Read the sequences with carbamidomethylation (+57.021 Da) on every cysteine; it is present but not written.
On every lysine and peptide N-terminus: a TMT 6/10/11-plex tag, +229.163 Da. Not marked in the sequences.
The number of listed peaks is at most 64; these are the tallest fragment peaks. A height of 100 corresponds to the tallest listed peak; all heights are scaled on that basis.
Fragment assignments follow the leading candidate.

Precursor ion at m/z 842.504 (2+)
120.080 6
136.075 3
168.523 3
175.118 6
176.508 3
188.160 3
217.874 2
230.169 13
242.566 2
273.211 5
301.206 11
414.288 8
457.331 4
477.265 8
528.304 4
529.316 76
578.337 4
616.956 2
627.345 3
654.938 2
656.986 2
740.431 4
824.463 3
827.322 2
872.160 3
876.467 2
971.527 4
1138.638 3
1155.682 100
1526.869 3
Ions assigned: y1 (175.12), y10 (1155.68), y10^2+ (578.34), b1 (301.21), b2 (414.29), b3 (529.32), b6 (824.46), b7 (971.53), y10-NH3 (1138.64), y11-NH3^2+ (627.35), a1 (273.21), imm. F (120.08), cleaved tag (230.17)
Proposed peptide: ALDPPTFLALLQR
Confidence in the match: near certain
Other possibilities: none
Modified residues: only the fixed ones; Formula: C76[13C]4H131N18[15N]O20; Monoisotopic mass: 1682.9922 Da; Explained intensity: 82%; From protein: Serpin family G member 1 (SERPING1, A0A8V1A5Q4); Location: 393-405; Protein's organism: Gallus gallus

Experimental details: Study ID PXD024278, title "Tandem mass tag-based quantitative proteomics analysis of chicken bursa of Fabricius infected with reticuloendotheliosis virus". Taxonomy: Gallus gallus. The sample: strain: specific-pathogen-free chicken; material: bursa of Fabricius; fraction: 8. enzyme=trypsin. Recorded with HCD fragmentation (instrument: Q Exactive Plus).